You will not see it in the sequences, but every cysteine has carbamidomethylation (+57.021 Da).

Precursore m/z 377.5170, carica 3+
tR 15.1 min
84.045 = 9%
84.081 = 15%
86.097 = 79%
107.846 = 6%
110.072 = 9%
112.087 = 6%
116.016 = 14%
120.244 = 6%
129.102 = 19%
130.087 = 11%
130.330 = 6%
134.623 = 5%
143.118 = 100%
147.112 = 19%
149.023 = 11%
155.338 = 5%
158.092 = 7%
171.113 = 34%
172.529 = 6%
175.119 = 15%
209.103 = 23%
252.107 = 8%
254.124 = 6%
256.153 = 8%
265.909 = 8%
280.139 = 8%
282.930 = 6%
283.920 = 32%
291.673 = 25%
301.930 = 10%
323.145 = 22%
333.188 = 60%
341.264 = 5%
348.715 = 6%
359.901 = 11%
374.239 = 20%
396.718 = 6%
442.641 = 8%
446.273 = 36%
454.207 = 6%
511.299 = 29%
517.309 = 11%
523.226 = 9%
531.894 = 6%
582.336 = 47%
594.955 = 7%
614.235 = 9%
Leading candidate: AHASSCALGTR, probability 0.99
Modifications: only the fixed ones; Monoisotopic mass: 1129.5298 Da; Precursor error: -0.6 ppm; Protein's organism: Bacillus atrophaeus; Observed mass: 1129.529 Da; Stretches of unproven order: A1-H2, G9-T10
Explained peaks: 86.097 [immonium L/I] | 110.072 [immonium H] | 112.087 [immonium R-NH3] | 158.092 [y1-NH3+] | 175.119 [y1+] | 209.103 [b2+] | 280.139 [b3+] | 333.188 [y3+] | 446.273 [y4+] | 454.207 [b5+] | 517.309 [y5+] | 614.235 [b6+]

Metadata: The sample material stems from Bacillus atrophaeus ATCC 9372. Conditions of this sample: strain: ATCC 9372; material: spores; extract: SDS-PAGE single band, trypsin digest. The sample was digested using trypsin. Acquisition instrument: Q Exactive HF.